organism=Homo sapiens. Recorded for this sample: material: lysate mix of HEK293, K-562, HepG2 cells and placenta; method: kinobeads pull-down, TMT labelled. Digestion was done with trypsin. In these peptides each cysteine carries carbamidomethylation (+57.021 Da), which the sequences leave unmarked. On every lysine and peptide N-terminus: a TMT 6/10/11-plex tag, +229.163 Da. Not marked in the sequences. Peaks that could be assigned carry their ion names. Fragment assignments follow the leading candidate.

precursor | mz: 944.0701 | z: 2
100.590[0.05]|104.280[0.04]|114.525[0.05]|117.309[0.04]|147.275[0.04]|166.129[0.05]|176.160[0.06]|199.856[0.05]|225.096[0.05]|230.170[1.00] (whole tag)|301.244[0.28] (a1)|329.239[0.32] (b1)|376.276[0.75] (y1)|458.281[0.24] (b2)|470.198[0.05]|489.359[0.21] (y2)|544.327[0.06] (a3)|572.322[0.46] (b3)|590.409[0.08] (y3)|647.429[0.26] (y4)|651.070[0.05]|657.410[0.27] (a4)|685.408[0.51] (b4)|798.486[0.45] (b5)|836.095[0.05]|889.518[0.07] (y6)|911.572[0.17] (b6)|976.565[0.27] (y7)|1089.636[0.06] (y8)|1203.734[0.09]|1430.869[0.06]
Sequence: VENLLLSNQGTIK - 99%
Modified residues: only the fixed ones | Formula: C78[13C]8H149N19[15N]2O25 | Calculated monoisotopic mass: 1886.1243 Da | Explained intensity: 88% | Bonds covered: 11 of 12 | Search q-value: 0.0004 | Source protein: Cyclin-G-associated kinase (GAK, O14976) | Position in protein: 176-188 | Precursor neutral mass: 1886.126 Da | Residues whose order the peaks leave open: N8-Q9